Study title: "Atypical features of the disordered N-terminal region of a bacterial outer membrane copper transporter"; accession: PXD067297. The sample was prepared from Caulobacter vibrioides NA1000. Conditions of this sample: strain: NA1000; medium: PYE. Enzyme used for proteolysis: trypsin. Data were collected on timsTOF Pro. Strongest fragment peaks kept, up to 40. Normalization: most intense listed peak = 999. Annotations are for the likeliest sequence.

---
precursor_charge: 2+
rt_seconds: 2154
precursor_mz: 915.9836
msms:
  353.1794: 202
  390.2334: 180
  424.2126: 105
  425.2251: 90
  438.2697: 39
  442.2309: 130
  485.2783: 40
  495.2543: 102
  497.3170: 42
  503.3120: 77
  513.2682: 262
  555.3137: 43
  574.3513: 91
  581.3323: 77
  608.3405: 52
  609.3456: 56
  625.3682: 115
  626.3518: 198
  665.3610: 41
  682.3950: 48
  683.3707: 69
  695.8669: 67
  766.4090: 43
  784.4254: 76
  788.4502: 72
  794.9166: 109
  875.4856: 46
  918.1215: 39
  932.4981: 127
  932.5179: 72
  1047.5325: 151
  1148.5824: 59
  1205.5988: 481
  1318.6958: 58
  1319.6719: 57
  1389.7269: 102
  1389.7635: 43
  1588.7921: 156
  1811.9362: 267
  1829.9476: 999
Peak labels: y4 (390.23), y5 +I (503.31), y6 +A (574.35), y8 +VD (788.45), y9 +S (875.49), y10 +G (932.50), y11 +D (1047.53), y12 +T (1148.58), y13 +G (1205.60), y14 +L (1318.70), y15 +A (1389.73), y18 +AGA (1588.79), y18^2+ (794.92), b5 (442.23), b6 +A (513.27), b7 +L (626.35), b8 +G (683.37), b9 +T (784.43), b4-H2O (353.18), b5-H2O (424.21), b6-H2O (495.25), b7-H2O (608.34), b8-H2O (665.36), b9-H2O (766.41)
Candidate: Q[Deamidated]IAGAALGTDGSVDAITAAK
Chance of being right: 90%
Modified residues: deamidation on Q1 | Formula: C77H131N21O30 | Theoretical neutral mass: 1829.9371 Da | Bond coverage: 12 of 19 | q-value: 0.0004